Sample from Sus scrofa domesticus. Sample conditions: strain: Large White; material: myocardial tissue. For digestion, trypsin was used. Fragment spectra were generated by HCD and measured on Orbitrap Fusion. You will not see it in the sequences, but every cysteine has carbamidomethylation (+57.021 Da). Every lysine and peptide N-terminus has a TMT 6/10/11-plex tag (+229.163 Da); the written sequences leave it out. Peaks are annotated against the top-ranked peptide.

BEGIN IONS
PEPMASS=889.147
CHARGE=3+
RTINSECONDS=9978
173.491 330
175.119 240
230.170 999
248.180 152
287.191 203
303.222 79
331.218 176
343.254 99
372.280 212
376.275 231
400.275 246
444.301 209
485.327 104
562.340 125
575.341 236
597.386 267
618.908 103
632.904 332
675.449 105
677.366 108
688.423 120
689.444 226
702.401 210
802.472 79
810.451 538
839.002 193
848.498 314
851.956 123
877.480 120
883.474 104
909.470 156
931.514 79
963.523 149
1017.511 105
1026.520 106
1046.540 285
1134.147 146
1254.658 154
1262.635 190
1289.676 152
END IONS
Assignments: y1 at 175.119, y7 at 848.498, y8 at 963.523, y11 at 1262.635, y12^2 at 810.451, b1 at 331.218, b2 at 444.301, b3 at 575.341, b4 at 688.423, b5 at 802.472, b6 at 931.514, b7 at 1046.540, b8^2 at 702.401, b11^2 at 851.956, b12^2 at 909.470, b14^2 at 1026.520, b14-18^2 at 1017.511, a1 at 303.222, p-17^3 at 883.474, tag ion at 230.170
What it could be: {"TLMLNEDKPSDDFSVVLQR": 0.99}
Modifications: only the fixed ones
Monoisotopic mass: 2664.4198 Da
Matched intensity: 55%
From protein: Sarcalumenin (SRL, F1RK48)
Order not fixed by the main ion series: P9-D11, F13-S14, V15-Q18
Probably co-isolated: GIPPKIEALPSDISIDEGK [z=3] - y1 at 376.275, b2 at 400.275, y3 at 562.340, y4 at 677.366, y6 at 877.480, y10 at 1289.676